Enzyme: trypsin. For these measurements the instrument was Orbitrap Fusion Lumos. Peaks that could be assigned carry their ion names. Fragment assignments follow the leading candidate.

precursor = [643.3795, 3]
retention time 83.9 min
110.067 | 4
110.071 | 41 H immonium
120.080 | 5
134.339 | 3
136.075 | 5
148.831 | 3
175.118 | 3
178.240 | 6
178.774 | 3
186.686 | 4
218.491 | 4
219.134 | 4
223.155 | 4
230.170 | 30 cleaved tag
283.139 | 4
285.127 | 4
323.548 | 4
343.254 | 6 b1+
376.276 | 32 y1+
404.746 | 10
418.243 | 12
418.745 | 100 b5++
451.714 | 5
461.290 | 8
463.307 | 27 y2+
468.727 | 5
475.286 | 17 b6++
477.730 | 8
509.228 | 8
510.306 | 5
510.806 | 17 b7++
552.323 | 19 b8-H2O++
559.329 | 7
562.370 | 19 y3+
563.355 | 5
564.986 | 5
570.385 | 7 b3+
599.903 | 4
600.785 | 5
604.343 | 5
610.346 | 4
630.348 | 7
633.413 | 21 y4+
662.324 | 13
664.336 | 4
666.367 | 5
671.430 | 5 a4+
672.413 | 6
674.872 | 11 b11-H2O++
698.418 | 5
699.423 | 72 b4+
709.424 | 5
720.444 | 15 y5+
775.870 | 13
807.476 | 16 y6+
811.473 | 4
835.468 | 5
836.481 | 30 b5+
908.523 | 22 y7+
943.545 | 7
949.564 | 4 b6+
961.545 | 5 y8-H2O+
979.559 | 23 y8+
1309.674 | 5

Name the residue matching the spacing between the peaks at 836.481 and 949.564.
The gap equals 113.083 and corresponds to leucine or isoleucine (L/I), which has a residue mass of 113.084.

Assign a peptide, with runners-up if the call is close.
1. [+229.1629]-LNLEHIATSSAVSK[+229.1629] [firm, 99%]

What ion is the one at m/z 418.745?
For m/z 418.745, the assignment is b5++: the first 5 residues (LNLEH), charge 2+.

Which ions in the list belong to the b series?
b1, b3, b4, b5, b6 and b7.

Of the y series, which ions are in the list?
y1, y2, y3, y4, y5, y6, y7 and y8.

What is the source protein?
Vacuolar protein sorting-associated protein 35 (VPS35, A0ABI7W6R7), residues 398 to 411.